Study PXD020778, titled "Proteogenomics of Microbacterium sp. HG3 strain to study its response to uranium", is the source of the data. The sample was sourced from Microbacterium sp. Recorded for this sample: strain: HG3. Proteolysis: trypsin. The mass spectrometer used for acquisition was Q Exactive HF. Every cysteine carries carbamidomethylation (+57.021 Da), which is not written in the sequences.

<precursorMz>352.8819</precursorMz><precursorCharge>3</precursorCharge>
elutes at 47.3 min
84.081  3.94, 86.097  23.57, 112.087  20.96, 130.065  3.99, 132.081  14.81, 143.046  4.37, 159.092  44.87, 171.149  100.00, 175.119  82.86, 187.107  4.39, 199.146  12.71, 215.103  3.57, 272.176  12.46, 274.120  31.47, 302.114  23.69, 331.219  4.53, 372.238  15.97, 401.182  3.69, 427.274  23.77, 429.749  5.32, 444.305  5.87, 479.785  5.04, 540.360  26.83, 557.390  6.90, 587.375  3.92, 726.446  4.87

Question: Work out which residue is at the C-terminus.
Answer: Arginine, i.e. R.

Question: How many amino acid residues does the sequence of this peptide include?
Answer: 8 residues in total.

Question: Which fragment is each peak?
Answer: [(175.12, "y(1)"), (331.22, "y(2)"), (444.31, "y(3)"), (557.39, "y(4)"), (372.24, "y(5)^2+"), (429.75, "y(6)^2+"), (199.15, "b(2)"), (427.27, "y(3)-17"), (540.36, "y(4)-17"), (726.45, "y(5)-17"), (171.15, "a(2)"), (187.11, "int VD-28"), (215.10, "int VD"), (274.12, "int DW-28"), (302.11, "int DW"), (401.18, "int VDW"), (86.10, "immonium L/I"), (112.09, "immonium R-17"), (159.09, "immonium W")]

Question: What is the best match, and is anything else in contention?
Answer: VVDWIIRR - high